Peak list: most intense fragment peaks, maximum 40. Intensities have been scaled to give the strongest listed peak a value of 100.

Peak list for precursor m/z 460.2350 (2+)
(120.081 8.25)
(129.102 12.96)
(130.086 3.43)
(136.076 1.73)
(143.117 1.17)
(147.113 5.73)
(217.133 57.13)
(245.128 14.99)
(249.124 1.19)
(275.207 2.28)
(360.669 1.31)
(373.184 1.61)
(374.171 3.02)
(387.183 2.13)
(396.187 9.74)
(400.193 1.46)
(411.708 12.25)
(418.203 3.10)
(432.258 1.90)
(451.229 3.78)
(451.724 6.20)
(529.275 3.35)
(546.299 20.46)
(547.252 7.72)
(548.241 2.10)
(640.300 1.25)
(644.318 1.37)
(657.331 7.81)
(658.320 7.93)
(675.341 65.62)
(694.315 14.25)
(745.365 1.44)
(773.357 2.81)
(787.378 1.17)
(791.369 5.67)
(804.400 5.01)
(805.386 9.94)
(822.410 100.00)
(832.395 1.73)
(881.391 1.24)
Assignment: PFENREK - 0.99
Mods: none
Molecular formula: C40H62N12O13
Precursor mass error: -0.5 ppm
Intensity explained: 86%
From protein: EGF-like domain-containing protein (LOC127374539, A0A8C4H5Z3)
Organism: Dicentrarchus labrax
Residues whose order the peaks leave open: none
Annotation: 147.113 is y1 | 432.258 is y3 | 546.299 is y4 | 675.341 is y5 | 822.410 is y6 | 411.708 is y6++ | 245.128 is b2 | 374.171 is b3 | 644.318 is b5 | 773.357 is b6 | 387.183 is b6++ | 129.102 is y1-H2O | 130.086 is y1-NH3 | 529.275 is y4-NH3 | 657.331 is y5-H2O | 658.320 is y5-NH3 | 804.400 is y6-H2O | 805.386 is y6-NH3 | 217.133 is a2 | 745.365 is a6 | 451.229 is precursor-H2O++ | 451.724 is precursor-NH3++ | 400.193 is internal-ENR | 120.081 is immonium F

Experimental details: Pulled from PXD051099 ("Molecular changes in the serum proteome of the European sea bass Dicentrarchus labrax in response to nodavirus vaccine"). The sample is from Dicentrarchus labrax. The sample: material: blood serum. The protease used was trypsin. Run on Orbitrap Exploris 480.